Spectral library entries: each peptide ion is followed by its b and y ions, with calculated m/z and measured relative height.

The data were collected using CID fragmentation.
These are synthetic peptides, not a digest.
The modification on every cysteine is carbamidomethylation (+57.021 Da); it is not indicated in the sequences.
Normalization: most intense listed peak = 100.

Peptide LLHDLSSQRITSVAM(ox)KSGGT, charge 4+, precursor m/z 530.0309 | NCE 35
177.087 / 1 <y2>
225.121 / 1 <y5++>
227.175 / 1 <b2>
234.108 / 1 <y3>
240.134 / 1 <b4++>
296.676 / 1 <b5++>
298.639 / 6 <y6++>
321.140 / 1 <y4>
334.158 / 48 <y7++>
340.192 / 1 <b6++>
350.861 / 1 <b9+++>
364.234 / 1 <b3>
383.692 / 4 <y8++>
383.708 / 4 <b7++>
388.556 / 1 <b10+++>
408.552 / 1 <y12+++>
422.238 / 2 <b11+++>
427.208 / 3 <y9++>
447.738 / 1 <b8++>
449.235 / 11 <y5>
451.238 / 4 <y13+++>
451.249 / 4 <b12+++>
477.732 / 1 <y10++>
480.249 / 3 <y14+++>
484.272 / 6 <b13+++>
507.951 / 37 <b14+++>
525.788 / 1 <b9++>
534.274 / 2 <y11++>
546.954 / 1 <y16+++>
556.963 / 13 <b15+++>
582.330 / 5 <b10++>
585.297 / 1 <y17+++>
592.345 / 2 <b5>
596.271 / 35 <y6>
599.661 / 6 <b16+++>
612.324 / 1 <y12++>
630.983 / 3 <y18+++>
632.854 / 5 <b11++>
667.308 / 100 <y7>
668.677 / 20 <y19+++>
676.354 / 51 <y13++>
676.370 / 51 <b12++>
679.377 / 3 <b6>
719.870 / 2 <y14++>
725.904 / 56 <b13++>
761.423 / 20 <b14++>
763.386 / 1 <y15++>
766.376 / 1 <y8>
766.409 / 1 <b7>
834.941 / 3 <b15++>
853.408 / 1 <y9>
877.441 / 1 <y17++>
894.468 / 1 <b8>
954.456 / 1 <y10>
1050.569 / 1 <b9>
1163.653 / 1 <b10>
1351.700 / 1 <y13>
1351.733 / 1 <b12>
1450.801 / 1 <b13>

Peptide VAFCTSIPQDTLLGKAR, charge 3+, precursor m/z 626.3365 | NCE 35
175.119 / 1 <y1>
216.140 / 1 <y4++>
246.156 / 1 <y2>
318.181 / 7 <b3>
329.224 / 1 <y6++>
374.251 / 1 <y3>
379.748 / 3 <y7++>
431.272 / 3 <y4>
437.261 / 1 <y8++>
478.212 / 7 <b4>
501.291 / 1 <y9++>
544.357 / 2 <y5>
549.817 / 31 <y10++>
579.260 / 4 <b5>
606.359 / 17 <y11++>
649.875 / 40 <y12++>
657.441 / 1 <y6>
666.292 / 2 <b6>
700.399 / 90 <y13++>
758.488 / 4 <y7>
779.376 / 5 <b7>
780.414 / 93 <y14++>
816.427 / 1 <b15++>
851.945 / 1 <b16++>
853.948 / 100 <y15++>
873.515 / 1 <y8>
889.467 / 14 <y16++>
1001.574 / 1 <y9>
1004.487 / 1 <b9>
1098.627 / 2 <y10>
1211.711 / 1 <y11>
1220.562 / 1 <b11>
1298.743 / 1 <y12>
1333.646 / 1 <b12>

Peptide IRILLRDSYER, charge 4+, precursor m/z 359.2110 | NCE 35
135.600 / 1 <b2++>
152.584 / 1 <y2++>
175.119 / 4 <y1>
192.142 / 1 <b3++>
234.116 / 1 <y3++>
248.684 / 5 <b4++>
255.853 / 1 <b6+++>
270.192 / 6 <b2>
277.632 / 1 <y4++>
294.196 / 2 <b7+++>
304.162 / 24 <y2>
305.226 / 5 <b5++>
313.495 / 2 <y7+++>
323.206 / 8 <b8+++>
335.146 / 1 <y5++>
351.189 / 4 <y8+++>
377.561 / 1 <b9+++>
383.277 / 16 <b3>
388.884 / 4 <y9+++>
413.196 / 11 <y6++>
420.575 / 1 <b10+++>
440.918 / 25 <y10+++>
467.225 / 2 <y3>
469.738 / 100 <y7++>
484.306 / 42 <b8++>
496.361 / 4 <b4>
526.280 / 5 <y8++>
554.257 / 1 <y4>
565.838 / 3 <b9++>
582.822 / 1 <y9++>
609.445 / 1 <b5>
630.359 / 1 <b10++>
660.873 / 1 <y10++>
669.284 / 1 <y5>
765.546 / 1 <b6>

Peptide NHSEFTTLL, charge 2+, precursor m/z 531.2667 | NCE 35
245.186 / 7 <y2>
252.109 / 1 <b2>
308.130 / 1 <b5++>
339.141 / 1 <b3>
346.234 / 3 <y3>
409.177 / 6 <b7++>
465.719 / 100 <b8++>
468.184 / 1 <b4>
474.245 / 1 <y8++>
594.350 / 1 <y5>
615.252 / 4 <b5>
716.300 / 6 <b6>
723.392 / 1 <y6>
810.424 / 1 <y7>
817.348 / 21 <b7>
930.432 / 16 <b8>
947.483 / 1 <y8>

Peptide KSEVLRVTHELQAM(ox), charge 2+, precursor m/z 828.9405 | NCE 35
237.090 / 1 <y2>
345.177 / 1 <b3>
365.149 / 3 <y3>
423.195 / 1 <y7++>
444.245 / 1 <b4>
457.277 / 1 <b8++>
478.233 / 6 <y4>
525.806 / 1 <b9++>
557.329 / 2 <b5>
590.328 / 5 <b10++>
607.276 / 3 <y5>
607.322 / 3 <y10++>
646.870 / 16 <b11++>
656.856 / 1 <y11++>
710.899 / 74 <b12++>
713.430 / 6 <b6>
721.377 / 3 <y12++>
744.334 / 13 <y6>
746.418 / 100 <b13++>
764.893 / 18 <y13++>
812.499 / 14 <b7>
845.382 / 4 <y7>
913.547 / 12 <b8>
944.451 / 3 <y8>
1050.605 / 16 <b9>
1100.552 / 5 <y9>
1179.648 / 18 <b10>
1213.636 / 3 <y10>
1292.732 / 19 <b11>
1312.704 / 2 <y11>
1420.791 / 3 <b12>
1441.747 / 1 <y12>
1491.828 / 1 <b13>
1528.779 / 1 <y13>

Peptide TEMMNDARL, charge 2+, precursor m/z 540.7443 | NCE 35
231.098 / 48 <b2>
237.637 / 1 <y4++>
288.203 / 10 <y2>
359.240 / 17 <y3>
360.179 / 5 <y6++>
362.138 / 23 <b3>
425.699 / 41 <y7++>
474.267 / 26 <y4>
475.197 / 71 <b8++>
490.220 / 2 <y8++>
493.179 / 13 <b4>
588.310 / 33 <y5>
607.221 / 4 <b5>
719.350 / 46 <y6>
722.248 / 9 <b6>
793.286 / 2 <b7>
850.391 / 100 <y7>
949.387 / 3 <b8>
979.434 / 1 <y8>

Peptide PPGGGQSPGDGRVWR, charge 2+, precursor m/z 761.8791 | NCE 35
252.134 / 1 <b3>
309.156 / 1 <b4>
361.198 / 2 <y2>
366.177 / 1 <b5>
423.222 / 1 <y7++>
460.267 / 6 <y3>
494.236 / 6 <b6>
515.265 / 2 <y9++>
532.249 / 1 <b12++>
579.294 / 2 <y10++>
581.268 / 6 <b7>
607.805 / 2 <y11++>
616.368 / 5 <y4>
636.316 / 4 <y12++>
664.826 / 63 <y13++>
673.389 / 91 <y5>
674.823 / 32 <b14++>
678.321 / 3 <b8>
713.353 / 31 <y14++>
735.342 / 11 <b9>
788.416 / 1 <y6>
845.438 / 1 <y7>
850.369 / 100 <b10>
907.390 / 3 <b11>
942.490 / 4 <y8>
1029.522 / 2 <y9>
1063.492 / 2 <b12>
1157.581 / 1 <y10>
1162.560 / 2 <b13>
1214.603 / 1 <y11>
1271.624 / 1 <y12>
1328.645 / 1 <y13>
1348.639 / 8 <b14>

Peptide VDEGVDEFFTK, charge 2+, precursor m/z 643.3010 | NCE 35
215.103 / 11 <b2>
248.160 / 6 <y2>
336.174 / 1 <y5++>
344.145 / 8 <b3>
393.687 / 1 <y6++>
395.229 / 12 <y3>
401.167 / 13 <b4>
443.221 / 1 <y7++>
471.732 / 1 <y8++>
500.235 / 21 <b5>
536.253 / 23 <y9++>
542.297 / 20 <y4>
593.767 / 5 <y10++>
615.262 / 8 <b6>
671.340 / 14 <y5>
744.305 / 6 <b7>
786.367 / 100 <y6>
885.435 / 15 <y7>
891.373 / 6 <b8>
942.457 / 40 <y8>
1038.442 / 6 <b9>
1071.499 / 31 <y9>
1139.489 / 4 <b10>
1186.526 / 9 <y10>